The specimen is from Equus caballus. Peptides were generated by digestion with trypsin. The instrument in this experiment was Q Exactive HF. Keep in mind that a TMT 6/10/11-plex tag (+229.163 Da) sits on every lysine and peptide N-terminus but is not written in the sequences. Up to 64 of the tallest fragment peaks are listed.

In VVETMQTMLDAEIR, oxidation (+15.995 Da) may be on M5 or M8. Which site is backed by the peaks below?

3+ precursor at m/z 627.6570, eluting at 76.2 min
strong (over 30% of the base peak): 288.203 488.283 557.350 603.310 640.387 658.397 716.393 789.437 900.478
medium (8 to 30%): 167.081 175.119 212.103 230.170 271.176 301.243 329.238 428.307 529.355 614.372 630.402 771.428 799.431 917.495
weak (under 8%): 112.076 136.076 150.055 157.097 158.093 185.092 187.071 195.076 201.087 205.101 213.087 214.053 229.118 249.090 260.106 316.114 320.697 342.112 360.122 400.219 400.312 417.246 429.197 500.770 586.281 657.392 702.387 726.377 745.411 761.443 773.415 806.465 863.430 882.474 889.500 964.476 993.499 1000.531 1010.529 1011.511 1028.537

M8 accounts for b5 at 789.437, b6 at 917.495 and y8 at 964.476, which M5 cannot do. Site = M8; peptide = VVETMQTM(ox)LDAEIR.

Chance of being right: 99%
Fragment assignments:
158.093	y1-NH3
175.119	y1
187.071	internal DA
201.087	internal AE
229.118	internal VE
230.170	tag ion
249.090	internal TM(ox)
260.106	internal MQ
271.176	y2-NH3
288.203	y2
301.243	a1
316.114	internal DAE
329.238	b1
400.219	y3-NH3
400.312	a2
417.246	y3
428.307	b2
429.197	internal LDAE
488.283	y4
529.355	a3
557.350	b3
586.281	y5-NH3
603.310	y5
630.402	a4
640.387	b4-H2O
658.397	b4
716.393	y6
761.443	a5
771.428	b5-H2O
789.437	b5
799.431	y7-CH4SO
863.430	y7
889.500	a6
900.478	b6-NH3
917.495	b6
964.476	y8
1000.531	b7-H2O
1028.537	y9-CH4SO